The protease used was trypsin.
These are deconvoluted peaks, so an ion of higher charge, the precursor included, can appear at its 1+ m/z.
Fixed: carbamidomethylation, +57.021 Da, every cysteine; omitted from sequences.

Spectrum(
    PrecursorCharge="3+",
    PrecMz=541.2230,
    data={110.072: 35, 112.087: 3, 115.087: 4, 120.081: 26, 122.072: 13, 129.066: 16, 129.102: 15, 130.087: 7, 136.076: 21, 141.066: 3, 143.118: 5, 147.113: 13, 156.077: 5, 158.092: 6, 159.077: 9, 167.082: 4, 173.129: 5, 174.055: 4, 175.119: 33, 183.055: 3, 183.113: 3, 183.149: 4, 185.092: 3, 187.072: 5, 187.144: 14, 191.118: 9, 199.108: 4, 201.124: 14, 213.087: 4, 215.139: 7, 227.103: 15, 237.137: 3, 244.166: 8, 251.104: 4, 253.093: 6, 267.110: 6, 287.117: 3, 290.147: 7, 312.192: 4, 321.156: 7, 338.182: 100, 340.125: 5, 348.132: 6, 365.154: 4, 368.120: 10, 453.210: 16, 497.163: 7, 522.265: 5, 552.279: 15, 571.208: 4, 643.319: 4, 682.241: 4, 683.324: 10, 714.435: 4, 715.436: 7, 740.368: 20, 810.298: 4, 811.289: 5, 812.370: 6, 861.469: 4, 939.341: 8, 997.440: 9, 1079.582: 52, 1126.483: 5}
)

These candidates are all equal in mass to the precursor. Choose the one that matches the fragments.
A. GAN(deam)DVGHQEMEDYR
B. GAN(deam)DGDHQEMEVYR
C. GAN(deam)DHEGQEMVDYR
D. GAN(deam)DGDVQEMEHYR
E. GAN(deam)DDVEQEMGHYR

Answer: C
Per candidate, the matched b and y ions number 4 for A, 3 for B, 12 for C, 3 for D and 3 for E.

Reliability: 0.95
Peak labels: imm H at 110.072; imm R-NH3 at 112.087; b2 at 129.066; imm Y at 136.076; y1-NH3 at 158.092; internal AN(deam)-CO at 159.077; y1 at 175.119; internal AN(deam) at 187.072; internal DH at 253.093; internal HE at 267.110; y2-NH3 at 321.156; y2 at 338.182; internal N(deam)DH at 368.120; y3 at 453.210; internal N(deam)DHE at 497.163; y4 at 552.279; b7 at 682.241; y5 at 683.324; b8 at 810.298; y6 at 812.370; b9 at 939.341; y8 at 997.440; y9 at 1126.483